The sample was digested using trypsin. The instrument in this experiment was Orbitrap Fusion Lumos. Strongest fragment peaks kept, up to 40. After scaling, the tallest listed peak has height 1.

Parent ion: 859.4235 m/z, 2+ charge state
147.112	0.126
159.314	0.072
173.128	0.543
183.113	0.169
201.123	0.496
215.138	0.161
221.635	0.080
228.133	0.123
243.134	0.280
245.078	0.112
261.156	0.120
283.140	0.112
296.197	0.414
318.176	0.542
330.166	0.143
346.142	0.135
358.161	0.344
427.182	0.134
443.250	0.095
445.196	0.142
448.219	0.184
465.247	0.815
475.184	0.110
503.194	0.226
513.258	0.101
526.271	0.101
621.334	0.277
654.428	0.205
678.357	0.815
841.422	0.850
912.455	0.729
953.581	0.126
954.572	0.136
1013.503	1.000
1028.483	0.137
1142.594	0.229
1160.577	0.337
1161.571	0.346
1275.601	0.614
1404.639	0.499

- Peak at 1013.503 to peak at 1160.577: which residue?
  A difference of 147.074 is observed; it matches phenylalanine (F), residue mass 147.068.

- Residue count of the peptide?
  Residues: 16.

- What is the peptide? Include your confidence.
  LSIEDFTAYGGVFGNK [99%]

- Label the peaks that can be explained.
  147.112 is y1; 173.128 is a2; 183.113 is b2-H2O; 201.123 is b2; 215.138 is int IE-CO; 243.134 is int IE; 245.078 is int ED; 261.156 is y2; 296.197 is b3-H2O; 318.176 is y3; 330.166 is int SIE; 358.161 is int IED; 443.250 is b4; 445.196 is int SIED; 448.219 is y4-NH3; 465.247 is y4; 621.334 is y6; 678.357 is y7; 841.422 is y8; 912.455 is y9; 1013.503 is y10; 1160.577 is y11; 1161.571 is y11 13C; 1275.601 is y12; 1404.639 is y13

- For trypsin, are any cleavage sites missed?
  Count: 0.

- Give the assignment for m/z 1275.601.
  m/z 1275.601 is identified as y12, representing the last 12 residues (DFTAYGGVFGNK), charge 1+.

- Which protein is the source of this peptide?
  V-type proton ATPase subunit S1 (ATP6AP1, Q15904), residues 97 to 112.

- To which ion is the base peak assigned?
  The peak at m/z 1013.503 is assigned to y10, which represents the last 10 residues (TAYGGVFGNK), charge 1+.